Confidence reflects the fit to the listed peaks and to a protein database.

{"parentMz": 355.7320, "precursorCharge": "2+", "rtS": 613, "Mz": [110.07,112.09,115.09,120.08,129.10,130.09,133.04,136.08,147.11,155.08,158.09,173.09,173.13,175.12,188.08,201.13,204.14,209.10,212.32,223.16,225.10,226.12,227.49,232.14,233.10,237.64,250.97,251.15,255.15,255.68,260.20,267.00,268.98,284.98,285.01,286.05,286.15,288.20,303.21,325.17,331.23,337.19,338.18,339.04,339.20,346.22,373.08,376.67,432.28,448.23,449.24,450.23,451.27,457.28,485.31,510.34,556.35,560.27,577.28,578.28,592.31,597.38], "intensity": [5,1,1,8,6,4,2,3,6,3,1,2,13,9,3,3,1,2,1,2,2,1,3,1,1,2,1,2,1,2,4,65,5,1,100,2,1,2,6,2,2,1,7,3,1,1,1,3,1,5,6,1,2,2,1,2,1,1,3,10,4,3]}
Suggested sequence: KPGPALK, probability 90%
Modified residues: none | Formula: C33H59N9O8 | Calculated mass: 709.4487 Da | Precursor mass error: +1.1 ppm | Explained intensity: 7% | Observed mass: 709.449 Da
Annotated peaks: [(129.10, "y(1)-H2O"), (130.09, "y(1)-NH3"), (147.11, "y(1)"), (260.20, "y(2)"), (331.23, "y(3)"), (451.27, "b(5)"), (485.31, "y(5)")]

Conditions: Sample origin: Bos taurus. Sample details: strain: Holstein; material: rumen epithelium. The protease used was trypsin. The peptide ions were fragmented by HCD; the mass spectrometer was Q Exactive HF.